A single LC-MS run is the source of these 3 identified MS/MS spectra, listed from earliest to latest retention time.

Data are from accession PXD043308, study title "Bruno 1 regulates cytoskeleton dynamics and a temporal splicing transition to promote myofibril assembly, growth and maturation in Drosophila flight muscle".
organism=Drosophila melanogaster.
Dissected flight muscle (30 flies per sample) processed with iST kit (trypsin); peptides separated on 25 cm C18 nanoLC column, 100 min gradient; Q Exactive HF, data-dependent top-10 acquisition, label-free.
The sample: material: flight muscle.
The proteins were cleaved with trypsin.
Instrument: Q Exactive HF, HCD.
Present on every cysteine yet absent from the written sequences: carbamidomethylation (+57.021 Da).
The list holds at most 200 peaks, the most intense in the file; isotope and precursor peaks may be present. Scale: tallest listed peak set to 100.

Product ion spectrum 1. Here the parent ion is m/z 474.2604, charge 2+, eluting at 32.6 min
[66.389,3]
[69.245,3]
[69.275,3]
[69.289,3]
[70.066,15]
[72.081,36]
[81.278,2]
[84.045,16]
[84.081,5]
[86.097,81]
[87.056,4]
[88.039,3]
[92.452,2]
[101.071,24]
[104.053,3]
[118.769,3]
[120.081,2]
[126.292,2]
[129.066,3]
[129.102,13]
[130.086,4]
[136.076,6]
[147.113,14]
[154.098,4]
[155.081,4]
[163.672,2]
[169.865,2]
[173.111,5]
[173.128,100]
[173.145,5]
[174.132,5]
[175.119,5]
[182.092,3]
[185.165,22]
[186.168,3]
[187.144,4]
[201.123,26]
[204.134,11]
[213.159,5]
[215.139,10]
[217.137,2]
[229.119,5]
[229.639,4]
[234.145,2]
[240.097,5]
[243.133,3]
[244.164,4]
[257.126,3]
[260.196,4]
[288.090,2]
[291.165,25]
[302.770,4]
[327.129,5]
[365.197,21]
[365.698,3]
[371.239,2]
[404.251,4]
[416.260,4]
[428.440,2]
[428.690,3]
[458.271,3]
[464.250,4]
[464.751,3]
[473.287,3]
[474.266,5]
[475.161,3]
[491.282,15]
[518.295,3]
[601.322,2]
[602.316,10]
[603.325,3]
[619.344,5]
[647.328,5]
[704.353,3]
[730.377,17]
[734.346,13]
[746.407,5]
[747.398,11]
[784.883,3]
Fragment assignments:
84.045	imm. Q-NH3
84.081	imm. K-NH3
86.097	imm. L/I
101.071	imm. Q
129.102	y1-H2O+
130.086	y1-NH3+
147.113	y1+
173.128	a2+
174.132	a2+ 13C
201.123	b2+
204.134	y2+
257.126	int. QQ
291.165	y3+
365.197	y7-H2O++
365.698	y7-H2O++ 13C
404.251	y4+
491.282	y5+
602.316	y6-NH3+
603.325	y6-NH3+ 13C
619.344	y6+
730.377	y7-NH3+
747.398	y7+
Ranked matches:
#1 SLQQSLSGK - 99%
Calculated monoisotopic mass: 946.5084 Da
Order taken from the database: S1-L2

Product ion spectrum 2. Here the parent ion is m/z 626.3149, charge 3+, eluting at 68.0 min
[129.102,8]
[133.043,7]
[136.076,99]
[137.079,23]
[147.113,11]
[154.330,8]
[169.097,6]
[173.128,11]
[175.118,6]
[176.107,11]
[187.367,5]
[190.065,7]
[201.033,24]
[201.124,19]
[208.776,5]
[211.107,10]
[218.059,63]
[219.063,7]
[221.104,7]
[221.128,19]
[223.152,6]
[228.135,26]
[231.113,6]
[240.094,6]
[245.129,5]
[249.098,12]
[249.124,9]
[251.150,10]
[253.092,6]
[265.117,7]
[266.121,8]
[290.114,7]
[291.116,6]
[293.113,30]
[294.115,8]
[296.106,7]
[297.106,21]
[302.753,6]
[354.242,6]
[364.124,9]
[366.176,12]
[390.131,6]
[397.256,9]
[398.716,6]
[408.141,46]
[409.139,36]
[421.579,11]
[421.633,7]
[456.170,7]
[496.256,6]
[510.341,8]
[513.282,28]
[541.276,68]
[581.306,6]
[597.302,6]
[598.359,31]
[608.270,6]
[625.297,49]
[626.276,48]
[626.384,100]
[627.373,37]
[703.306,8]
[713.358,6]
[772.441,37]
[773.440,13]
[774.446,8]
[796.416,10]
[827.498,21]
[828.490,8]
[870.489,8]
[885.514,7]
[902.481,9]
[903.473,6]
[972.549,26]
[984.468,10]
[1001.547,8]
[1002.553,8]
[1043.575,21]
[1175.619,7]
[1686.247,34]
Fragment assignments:
129.102	y1-H2O+
147.113	y1+
211.107	b2-NH3+
228.135	b2+
397.256	y3+
510.341	y4+
703.306	b7+
772.441	y6+
773.440	y6+ 13C
774.446	y6+ 13C2
885.514	y7+
972.549	y8+
1043.575	y9+
Ranked matches:
#1 VQESAGMMASIFDLHIK - 99%
Calculated monoisotopic mass: 1875.9223 Da
Order taken from the database: V1-Q2, E3-M7, F12-D13, H15-I16

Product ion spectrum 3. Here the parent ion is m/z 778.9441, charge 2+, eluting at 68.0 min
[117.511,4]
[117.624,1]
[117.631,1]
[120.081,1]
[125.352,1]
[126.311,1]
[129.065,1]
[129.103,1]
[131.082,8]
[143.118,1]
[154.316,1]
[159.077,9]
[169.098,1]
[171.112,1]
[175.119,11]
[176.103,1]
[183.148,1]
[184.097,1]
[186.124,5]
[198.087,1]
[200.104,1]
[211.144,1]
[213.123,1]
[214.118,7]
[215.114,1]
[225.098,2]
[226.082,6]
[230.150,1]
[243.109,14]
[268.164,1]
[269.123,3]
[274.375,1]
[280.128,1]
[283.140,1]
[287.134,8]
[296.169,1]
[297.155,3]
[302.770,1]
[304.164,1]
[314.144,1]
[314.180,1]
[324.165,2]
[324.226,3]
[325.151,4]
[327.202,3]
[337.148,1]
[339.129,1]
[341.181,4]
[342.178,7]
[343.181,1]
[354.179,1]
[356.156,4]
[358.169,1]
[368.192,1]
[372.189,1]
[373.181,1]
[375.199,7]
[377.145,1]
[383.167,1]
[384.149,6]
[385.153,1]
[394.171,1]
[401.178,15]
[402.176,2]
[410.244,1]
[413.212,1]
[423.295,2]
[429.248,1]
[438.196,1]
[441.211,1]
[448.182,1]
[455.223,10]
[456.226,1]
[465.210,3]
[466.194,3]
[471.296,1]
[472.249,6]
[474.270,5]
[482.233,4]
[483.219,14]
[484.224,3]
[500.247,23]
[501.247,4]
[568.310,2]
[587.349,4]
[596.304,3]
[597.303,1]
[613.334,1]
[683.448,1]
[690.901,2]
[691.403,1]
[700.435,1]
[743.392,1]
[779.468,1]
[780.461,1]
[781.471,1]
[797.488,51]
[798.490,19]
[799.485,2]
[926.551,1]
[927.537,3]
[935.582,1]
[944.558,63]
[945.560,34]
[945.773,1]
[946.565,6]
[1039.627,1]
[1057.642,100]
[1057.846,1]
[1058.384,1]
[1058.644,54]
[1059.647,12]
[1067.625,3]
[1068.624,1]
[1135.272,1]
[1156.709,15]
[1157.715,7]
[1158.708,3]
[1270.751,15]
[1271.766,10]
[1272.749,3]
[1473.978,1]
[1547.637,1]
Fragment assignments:
120.081	imm. F
131.082	a2+
143.118	int. VA-CO
159.077	b2+
171.112	int. VA
175.119	y1+
183.148	int. PI-CO
186.124	int. NV-CO
200.104	int. AQ
211.144	int. PI
214.118	int. NV
215.114	int. QN-CO
243.109	int. QN
269.123	b3-H2O+
287.134	b3+
304.164	y2+
314.144	int. AQN
324.226	int. PIL
327.202	int. NVI
342.178	int. QNV
343.181	int. QNV 13C
358.169	y3-NH3+
373.181	a4+
375.199	y3+
383.167	b4-H2O+
384.149	b4-NH3+
385.153	b4-NH3+ 13C
401.178	b4+
413.212	int. AQNV
423.295	int. PILV
471.296	int. IFPI
472.249	a5+
474.270	y4+
482.233	b5-H2O+
483.219	b5-NH3+
484.224	b5-NH3+ 13C
500.247	b5+
501.247	b5+ 13C
587.349	y5+
596.304	b6-NH3+
597.303	b6-NH3+ 13C
613.334	b6+
690.901	y12-H2O++
691.403	y12-H2O++ 13C
700.435	y6+
797.488	y7+
798.490	y7+ 13C
926.551	y8-H2O+
927.537	y8-NH3+
944.558	y8+
945.560	y8+ 13C
946.565	y8+ 13C2
1039.627	y9-H2O+
1057.642	y9+
1058.644	y9+ 13C
1059.647	y9+ 13C2
1156.709	y10+
1157.715	y10+ 13C
1270.751	y11+
Ranked matches:
#1 SAQNVIFPILVAER - 99%
Calculated monoisotopic mass: 1555.8722 Da
Order taken from the database: S1-A2